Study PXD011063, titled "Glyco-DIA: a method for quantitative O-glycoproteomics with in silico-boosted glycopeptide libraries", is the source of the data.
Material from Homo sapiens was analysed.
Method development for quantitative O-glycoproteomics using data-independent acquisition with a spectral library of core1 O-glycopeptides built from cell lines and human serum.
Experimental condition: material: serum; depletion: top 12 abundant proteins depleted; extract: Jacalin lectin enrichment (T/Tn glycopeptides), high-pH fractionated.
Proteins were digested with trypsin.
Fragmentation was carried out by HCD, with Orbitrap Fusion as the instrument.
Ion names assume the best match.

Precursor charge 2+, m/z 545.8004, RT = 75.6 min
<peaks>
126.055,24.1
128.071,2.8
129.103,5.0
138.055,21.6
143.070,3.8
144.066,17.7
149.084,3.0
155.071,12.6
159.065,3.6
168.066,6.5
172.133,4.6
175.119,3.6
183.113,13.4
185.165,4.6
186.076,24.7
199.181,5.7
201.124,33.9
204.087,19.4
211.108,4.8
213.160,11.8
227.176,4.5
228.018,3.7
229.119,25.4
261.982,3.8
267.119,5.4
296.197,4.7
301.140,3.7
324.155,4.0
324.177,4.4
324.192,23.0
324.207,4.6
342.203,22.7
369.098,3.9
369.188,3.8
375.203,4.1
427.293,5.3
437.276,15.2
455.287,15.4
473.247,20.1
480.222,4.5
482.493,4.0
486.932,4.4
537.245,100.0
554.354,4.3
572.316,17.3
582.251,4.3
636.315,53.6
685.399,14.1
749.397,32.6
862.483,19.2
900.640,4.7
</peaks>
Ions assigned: y1 +R (175.119); y4 +GM(ox)T (480.222); y5 +G (537.245); y6 +V (636.315); y7 +L (749.397); y7^2 (375.203); y8 +I (862.483); b2 +EV (229.119); b3 +I (342.203); b4 +L (455.287); b5 +V (554.354); y5-64 (473.247); y6-64 (572.316); y7-64 (685.399); b2-18 (211.108); b3-18 (324.192); b4-18 (437.276); a2 (201.124); a4 (427.293); internal VI-28 (185.165); internal IL-28 (199.181); internal VI (213.160); internal IL (227.176)
Peptide: EVILVGGM(ox)TR (confidence 0.99)
PTMs: oxidation on M8; Calculated monoisotopic mass: 1089.5852 Da; Precursor mass error: +0.9 ppm; Explained intensity: 67%; Bond coverage: 6 of 9; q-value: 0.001; From protein: Stress-70 protein, mitochondrial (HSPA9, P38646); Protein's organism: Homo sapiens; Cleavage: one end was not made by the enzyme; Residues whose order the peaks leave open: E1-V2, G7-T9